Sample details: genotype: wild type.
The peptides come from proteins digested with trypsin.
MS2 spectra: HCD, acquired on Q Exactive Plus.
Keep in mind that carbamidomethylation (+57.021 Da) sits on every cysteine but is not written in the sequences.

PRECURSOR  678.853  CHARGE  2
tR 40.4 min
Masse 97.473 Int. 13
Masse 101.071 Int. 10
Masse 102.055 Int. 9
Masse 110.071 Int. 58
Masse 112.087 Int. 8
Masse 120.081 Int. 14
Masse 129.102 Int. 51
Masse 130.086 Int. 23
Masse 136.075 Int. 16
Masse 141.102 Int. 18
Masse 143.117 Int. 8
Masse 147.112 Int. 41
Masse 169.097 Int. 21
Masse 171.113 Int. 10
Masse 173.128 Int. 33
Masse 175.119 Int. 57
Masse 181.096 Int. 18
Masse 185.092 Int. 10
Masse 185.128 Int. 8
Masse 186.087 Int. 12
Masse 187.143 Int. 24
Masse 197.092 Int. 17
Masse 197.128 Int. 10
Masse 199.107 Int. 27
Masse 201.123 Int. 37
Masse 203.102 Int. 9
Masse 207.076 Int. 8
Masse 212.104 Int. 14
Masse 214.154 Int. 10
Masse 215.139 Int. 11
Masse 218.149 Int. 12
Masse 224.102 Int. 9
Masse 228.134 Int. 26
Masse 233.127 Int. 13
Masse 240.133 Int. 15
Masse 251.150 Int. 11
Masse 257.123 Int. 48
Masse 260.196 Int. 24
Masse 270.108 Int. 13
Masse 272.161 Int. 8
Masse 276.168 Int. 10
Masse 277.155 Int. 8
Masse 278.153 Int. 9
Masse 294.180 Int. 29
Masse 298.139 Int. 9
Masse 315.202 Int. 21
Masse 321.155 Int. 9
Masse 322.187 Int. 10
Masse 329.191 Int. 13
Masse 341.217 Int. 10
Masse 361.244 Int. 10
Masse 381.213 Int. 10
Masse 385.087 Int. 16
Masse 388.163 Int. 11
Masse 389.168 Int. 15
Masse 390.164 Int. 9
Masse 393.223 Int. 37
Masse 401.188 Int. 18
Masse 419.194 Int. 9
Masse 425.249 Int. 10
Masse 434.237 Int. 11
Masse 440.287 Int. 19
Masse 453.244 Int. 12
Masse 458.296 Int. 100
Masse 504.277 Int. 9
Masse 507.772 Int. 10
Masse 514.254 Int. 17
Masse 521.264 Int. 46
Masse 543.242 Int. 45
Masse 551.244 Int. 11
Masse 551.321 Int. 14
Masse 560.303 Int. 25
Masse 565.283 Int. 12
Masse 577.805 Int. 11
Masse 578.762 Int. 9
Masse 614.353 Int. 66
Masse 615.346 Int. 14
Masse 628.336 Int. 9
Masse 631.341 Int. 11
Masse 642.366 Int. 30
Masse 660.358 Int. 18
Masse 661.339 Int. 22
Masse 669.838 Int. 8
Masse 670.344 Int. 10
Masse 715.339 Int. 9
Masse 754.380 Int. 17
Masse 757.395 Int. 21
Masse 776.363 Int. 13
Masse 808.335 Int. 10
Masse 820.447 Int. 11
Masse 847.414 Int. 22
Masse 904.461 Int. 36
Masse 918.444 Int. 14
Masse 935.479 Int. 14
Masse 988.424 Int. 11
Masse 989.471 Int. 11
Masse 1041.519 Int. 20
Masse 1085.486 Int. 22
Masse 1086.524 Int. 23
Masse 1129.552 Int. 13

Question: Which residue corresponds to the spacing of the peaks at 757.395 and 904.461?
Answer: A difference of 147.066 is observed; it matches phenylalanine (F), residue mass 147.068.

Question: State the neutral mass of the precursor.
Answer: The neutral mass is 1355.691 Da, from (m/z − 1.00728) × 2.

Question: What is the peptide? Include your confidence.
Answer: TTLHFDQPNRK
Confidence in the match: 0.99
Competing matches: -

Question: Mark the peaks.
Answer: 147.112 -> y1; 642.366 -> y5; 757.395 -> y6; 904.461 -> y7; 1041.519 -> y8; 521.264 -> y8²⁺; 577.805 -> y9²⁺; 203.102 -> b2; 453.244 -> b4; 715.339 -> b6; 129.102 -> y1-H2O; 130.086 -> y1-NH3; 185.092 -> b2-H2O; 425.249 -> a4; 670.344 -> precursor-NH3²⁺; 101.071 -> imm. Q; 110.071 -> imm. H; 112.087 -> imm. R-NH3; 120.081 -> imm. F

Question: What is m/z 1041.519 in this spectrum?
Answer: The annotation at m/z 1041.519 is y8, which stands for the last 8 residues (HFDQPNRK), charge 1+.

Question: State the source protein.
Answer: RAB11-binding protein RELCH (Relch, Q148V7), residues 474 to 484.

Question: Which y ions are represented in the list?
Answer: y1, y5, y6, y7, y8 and y9.